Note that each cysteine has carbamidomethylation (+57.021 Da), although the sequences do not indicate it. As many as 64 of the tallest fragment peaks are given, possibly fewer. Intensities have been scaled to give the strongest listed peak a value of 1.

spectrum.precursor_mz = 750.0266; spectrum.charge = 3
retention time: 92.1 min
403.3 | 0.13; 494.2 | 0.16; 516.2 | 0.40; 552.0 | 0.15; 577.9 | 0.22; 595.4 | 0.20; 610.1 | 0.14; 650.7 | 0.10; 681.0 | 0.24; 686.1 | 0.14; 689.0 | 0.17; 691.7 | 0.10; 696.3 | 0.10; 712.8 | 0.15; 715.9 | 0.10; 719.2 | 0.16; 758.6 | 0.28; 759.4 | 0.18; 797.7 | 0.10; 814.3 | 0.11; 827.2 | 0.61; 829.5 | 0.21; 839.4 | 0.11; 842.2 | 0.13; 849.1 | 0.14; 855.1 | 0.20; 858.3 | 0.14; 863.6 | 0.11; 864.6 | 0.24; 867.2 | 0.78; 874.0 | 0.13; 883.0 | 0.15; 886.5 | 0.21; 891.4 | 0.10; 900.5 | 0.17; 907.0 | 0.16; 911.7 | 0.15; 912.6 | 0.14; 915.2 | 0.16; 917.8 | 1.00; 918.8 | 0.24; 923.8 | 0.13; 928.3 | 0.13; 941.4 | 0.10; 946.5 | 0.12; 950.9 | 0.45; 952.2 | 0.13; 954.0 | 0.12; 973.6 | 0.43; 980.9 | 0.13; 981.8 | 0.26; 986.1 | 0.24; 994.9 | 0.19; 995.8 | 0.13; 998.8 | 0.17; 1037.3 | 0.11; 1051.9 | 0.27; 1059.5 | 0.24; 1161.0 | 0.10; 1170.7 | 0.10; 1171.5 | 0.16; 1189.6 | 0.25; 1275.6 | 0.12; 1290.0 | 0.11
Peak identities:
mz,ion
494.2,y4
595.4,y5 +T
758.6,y6 +Y
886.5,y7 +Q
973.6,y8 +S
552.0,y9++ +E
1189.6,y10 +S
867.2,y15++
923.8,y16++ +I
980.9,y17++ +D
403.3,b4
516.2,b5 +I
946.5,b9
1059.5,b10 +I
1275.6,b12 +SE
827.2,b15++ +SQY
994.9,b18++ +TYA
986.1,b18-H2O++
950.9,b17-H2O++ or b17-NH3++
Best match: SSIDIEN[Ammonia-loss]GFISESQYTYALK
Certainty: likely, 65%
Next best: n/a
Measured neutral mass: 2247.058 Da

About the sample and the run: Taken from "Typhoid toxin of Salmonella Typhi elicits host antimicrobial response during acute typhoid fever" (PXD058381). Taxonomy: Homo sapiens. Sample conditions: material: blood plasma, immunodepleted of 14 abundant proteins. Digest: trypsin. For these measurements the instrument was LTQ Orbitrap Elite and fragmentation was done by CID. Fragments were measured at unit resolution, so match them within 0.5 m/z.